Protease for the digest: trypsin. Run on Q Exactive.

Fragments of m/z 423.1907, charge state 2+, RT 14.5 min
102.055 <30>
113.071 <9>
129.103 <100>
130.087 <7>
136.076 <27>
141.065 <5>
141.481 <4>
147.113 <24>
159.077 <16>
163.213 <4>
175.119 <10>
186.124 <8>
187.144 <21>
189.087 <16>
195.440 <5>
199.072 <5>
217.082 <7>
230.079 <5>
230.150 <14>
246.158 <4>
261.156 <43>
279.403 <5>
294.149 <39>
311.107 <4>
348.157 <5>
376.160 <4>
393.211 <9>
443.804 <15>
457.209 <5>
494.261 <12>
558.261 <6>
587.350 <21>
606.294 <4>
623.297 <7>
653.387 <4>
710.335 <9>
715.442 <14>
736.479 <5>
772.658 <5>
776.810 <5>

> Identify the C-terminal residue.
K, lysine.

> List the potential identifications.
ASETYM[+15.9949]K (99%)

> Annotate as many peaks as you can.
102.055 E immonium | 129.103 y1-H2O | 130.087 y1-NH3 | 136.076 Y immonium | 141.065 b2-H2O | 147.113 y1 | 159.077 b2 | 230.150 y2-CH4SO | 294.149 y2 | 393.211 y3-CH4SO | 457.209 y3 | 494.261 y4-CH4SO | 558.261 y4 | 710.335 y6-CH4SO

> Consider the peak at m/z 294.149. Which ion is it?
m/z 294.149 is identified as y2, representing the last 2 residues (MK), charge 1+.